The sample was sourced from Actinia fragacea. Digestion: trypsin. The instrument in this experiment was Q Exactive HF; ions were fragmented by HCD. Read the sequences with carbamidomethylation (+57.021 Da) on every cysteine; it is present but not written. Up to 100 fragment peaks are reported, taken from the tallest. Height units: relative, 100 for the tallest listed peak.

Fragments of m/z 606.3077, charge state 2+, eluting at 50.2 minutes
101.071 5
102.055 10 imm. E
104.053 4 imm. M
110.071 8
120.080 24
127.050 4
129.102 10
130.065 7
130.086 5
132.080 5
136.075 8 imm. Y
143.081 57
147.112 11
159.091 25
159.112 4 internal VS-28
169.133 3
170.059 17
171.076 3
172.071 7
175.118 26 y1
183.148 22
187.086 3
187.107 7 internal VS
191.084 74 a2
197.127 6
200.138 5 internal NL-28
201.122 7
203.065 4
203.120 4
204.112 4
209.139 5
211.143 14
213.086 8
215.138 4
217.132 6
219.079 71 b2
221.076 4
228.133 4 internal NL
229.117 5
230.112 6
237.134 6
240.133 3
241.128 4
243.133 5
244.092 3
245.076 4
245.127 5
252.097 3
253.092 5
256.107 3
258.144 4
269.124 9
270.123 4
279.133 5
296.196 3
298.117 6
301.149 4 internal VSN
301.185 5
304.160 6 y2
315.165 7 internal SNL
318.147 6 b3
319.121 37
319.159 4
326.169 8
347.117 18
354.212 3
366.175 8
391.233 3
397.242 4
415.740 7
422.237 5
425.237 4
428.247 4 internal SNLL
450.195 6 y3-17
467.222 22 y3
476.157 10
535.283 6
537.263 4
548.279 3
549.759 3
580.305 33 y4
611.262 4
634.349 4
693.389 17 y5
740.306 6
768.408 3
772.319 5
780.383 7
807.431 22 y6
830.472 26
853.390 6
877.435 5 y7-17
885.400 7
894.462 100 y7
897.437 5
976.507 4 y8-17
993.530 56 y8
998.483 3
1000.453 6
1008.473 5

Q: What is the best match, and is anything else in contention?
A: SMVSNLLYER
ID confidence: very high

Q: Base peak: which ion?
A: That's y7 at m/z 894.462, in other words the last 7 residues (SNLLYER), charge 1+.

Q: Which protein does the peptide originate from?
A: Proteasome subunit beta (LOC116295665, A0A6P8HVM2, Actinia tenebrosa), residues 89 to 98.

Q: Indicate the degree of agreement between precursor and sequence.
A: Taking 606.3081 as the calculated m/z, the error equals -0.6 ppm.

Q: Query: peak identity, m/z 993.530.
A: For m/z 993.530, the assignment is y8: the last 8 residues (VSNLLYER), charge 1+.